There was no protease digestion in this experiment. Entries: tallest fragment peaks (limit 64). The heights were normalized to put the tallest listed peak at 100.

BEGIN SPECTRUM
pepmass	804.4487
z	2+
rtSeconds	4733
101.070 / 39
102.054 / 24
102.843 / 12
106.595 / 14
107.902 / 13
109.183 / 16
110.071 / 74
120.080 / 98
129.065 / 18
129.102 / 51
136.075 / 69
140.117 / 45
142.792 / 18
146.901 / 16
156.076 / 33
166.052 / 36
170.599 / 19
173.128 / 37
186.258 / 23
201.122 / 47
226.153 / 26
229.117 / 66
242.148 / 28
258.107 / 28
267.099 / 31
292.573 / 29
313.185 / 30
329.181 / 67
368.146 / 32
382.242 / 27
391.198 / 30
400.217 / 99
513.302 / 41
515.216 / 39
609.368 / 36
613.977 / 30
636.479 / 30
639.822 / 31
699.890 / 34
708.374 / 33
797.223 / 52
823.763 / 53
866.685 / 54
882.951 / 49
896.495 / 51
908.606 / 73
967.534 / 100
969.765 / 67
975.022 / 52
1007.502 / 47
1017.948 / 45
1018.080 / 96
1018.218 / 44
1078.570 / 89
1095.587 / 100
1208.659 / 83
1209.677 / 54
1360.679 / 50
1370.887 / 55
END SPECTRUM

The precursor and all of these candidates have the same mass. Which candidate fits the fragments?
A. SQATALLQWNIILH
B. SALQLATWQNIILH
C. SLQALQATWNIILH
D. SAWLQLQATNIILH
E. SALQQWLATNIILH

Choice C, SLQALQATWNIILH. The counts of b and y ions that match are 3 for A, 7 for B, 11 for C, 3 for D and 5 for E.

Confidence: 0.99
Marked peaks:
Q immonium 101.070
H immonium 110.071
y1+ 156.076
a2+ 173.128
b2+ 201.122
LQA internal 313.185
b3+ 329.181
y3+ 382.242
b4+ 400.217
b5+ 513.302
y5+ 609.368
y7+ 896.495
y8+ 967.534
y9-NH3+ 1078.570
y9+ 1095.587
y10+ 1208.659